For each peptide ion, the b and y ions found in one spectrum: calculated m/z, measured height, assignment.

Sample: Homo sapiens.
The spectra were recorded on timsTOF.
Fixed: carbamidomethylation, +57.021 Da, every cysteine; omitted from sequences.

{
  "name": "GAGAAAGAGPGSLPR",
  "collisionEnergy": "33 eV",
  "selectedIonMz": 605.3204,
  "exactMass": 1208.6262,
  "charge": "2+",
  "masses": [328.162,385.256,456.220,683.383,754.421,811.442,882.479,953.516],
  "heights": [840,943,999,924,439,570,775,383],
  "ann": ["b5","y3","b7","y7","y8","y9","y10","y11"]
}

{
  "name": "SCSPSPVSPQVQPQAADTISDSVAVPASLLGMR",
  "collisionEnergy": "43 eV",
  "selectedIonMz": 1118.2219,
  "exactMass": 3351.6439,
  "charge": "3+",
  "masses": [476.265,519.187,715.308,747.418,802.340,844.471,866.451,899.393,943.539,1014.576,1050.044,1113.645,1126.520,1254.578,1315.704,1461.255],
  "heights": [552,723,647,714,523,999,466,181,866,742,761,219,266,485,619,86],
  "ann": ["y4","b5","b7","y7","b8","y8","y17(2+)","b9","y9","y10","y21(2+)","y11","b11","b12","y13","y29(2+)"]
}

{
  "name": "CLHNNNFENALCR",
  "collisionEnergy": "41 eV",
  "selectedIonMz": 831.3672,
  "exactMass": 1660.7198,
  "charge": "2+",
  "masses": [411.181,448.234,519.271,525.224,633.314,639.267,762.356,909.425,1023.468,1029.421,1251.553],
  "heights": [964,732,999,593,465,801,790,383,755,558,232],
  "ann": ["b3","y3","y4","b4","y5","b5","y6","y7","y8","b8","y10"]
}

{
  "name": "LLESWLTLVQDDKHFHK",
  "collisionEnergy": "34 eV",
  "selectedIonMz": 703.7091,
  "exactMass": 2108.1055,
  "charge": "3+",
  "masses": [356.218,527.757,568.299,633.833,684.357,740.899,742.413,833.939,877.455,926.448,941.976,998.518,1153.575,1266.659],
  "heights": [599,324,255,193,999,393,296,469,799,413,875,448,379,379],
  "ann": ["b3","y8(2+)","y4","y10(2+)","y11(2+)","y12(2+)","b6","y13(2+)","y14(2+)","y7","y15(2+)","y16(2+)","y9","y10"]
}

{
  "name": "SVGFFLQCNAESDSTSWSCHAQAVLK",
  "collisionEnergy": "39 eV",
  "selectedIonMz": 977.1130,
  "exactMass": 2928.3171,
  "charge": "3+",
  "masses": [391.198,538.266,651.350,779.409,795.372,938.928,939.439,1053.482,1139.994,1196.536,1199.599,1270.071],
  "heights": [999,367,353,251,82,380,231,503,211,584,75,360],
  "ann": ["b4","b5","b6","b7","y14(2+)","y17(2+)","b8","b9","y20(2+)","y21(2+)","y10","y22(2+)"]
}

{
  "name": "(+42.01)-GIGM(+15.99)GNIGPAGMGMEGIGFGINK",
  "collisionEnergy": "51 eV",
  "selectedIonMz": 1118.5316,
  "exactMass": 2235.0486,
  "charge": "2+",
  "masses": [261.156,431.261,578.330,635.351,748.435,805.457,934.499,1065.540,1122.561,1478.713],
  "heights": [452,414,369,592,121,140,490,999,178,248],
  "ann": ["y2","y4","y5","y6","y7","y8","y9","y10","y11","y15"]
}

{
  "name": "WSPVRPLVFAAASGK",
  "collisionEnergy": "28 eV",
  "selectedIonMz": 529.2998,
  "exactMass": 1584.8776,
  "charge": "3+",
  "masses": [291.166,326.177,362.200,375.711,433.241,504.278,558.830,608.364,648.367,651.346,656.890,700.406],
  "heights": [367,287,346,291,181,223,312,350,350,219,999,388],
  "ann": ["y3","y7(2+)","b6(2+)","y8(2+)","y5","y6","y11(2+)","y12(2+)","b12(2+)","y7","y13(2+)","y14(2+)"]
}